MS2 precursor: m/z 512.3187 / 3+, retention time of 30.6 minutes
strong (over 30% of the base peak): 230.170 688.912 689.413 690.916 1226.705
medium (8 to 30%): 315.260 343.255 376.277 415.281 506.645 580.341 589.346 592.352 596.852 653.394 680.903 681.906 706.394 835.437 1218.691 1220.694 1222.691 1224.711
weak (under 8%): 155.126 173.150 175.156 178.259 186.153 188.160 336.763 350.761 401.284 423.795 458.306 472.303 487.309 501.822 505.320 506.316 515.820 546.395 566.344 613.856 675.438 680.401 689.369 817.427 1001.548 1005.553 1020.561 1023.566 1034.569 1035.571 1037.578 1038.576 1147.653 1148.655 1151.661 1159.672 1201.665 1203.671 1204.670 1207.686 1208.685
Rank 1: (tmt)-IK(tmt)ENSEK(tmt)
Estimated confidence: very high
PTMs: a TMT 6/10/11-plex tag on the N-terminus, a TMT 6/10/11-plex tag on K2 and a TMT 6/10/11-plex tag on K7
Elemental formula: C59[13C]12H122N13[15N]3O20
Theoretical neutral mass: 1533.9335 Da
Bond coverage: 6 of 6
Neutral mass: 1533.934 Da
Residues the ladder does not order: none
Assignments: 230.170 is tag ion, 315.260 is a1+, 343.255 is b1+, 350.761 is b2++, 376.277 is y1+, 415.281 is b3++, 472.303 is b4++, 487.309 is y2-H2O+, 505.320 is y2+, 506.316 is precursor-H2O+++, 506.645 is precursor-NH3+++, 515.820 is b5++, 580.341 is b6++, 592.352 is y3+, 596.852 is y6++, 689.369 is y4-NH3+, 706.394 is y4+, 817.427 is y5-H2O+, 835.437 is y5+, 1159.672 is b6+

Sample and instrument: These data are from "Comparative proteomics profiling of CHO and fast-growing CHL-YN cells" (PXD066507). The sample was obtained from Cricetulus griseus. Experimental condition: tmt channels: CHO-K1-IgG cells, CHL-YN-IgG cells, lung tissue (triplicates); fraction: 12. The protease here was trypsin. How were the spectra acquired? On Orbitrap Fusion Lumos, using HCD.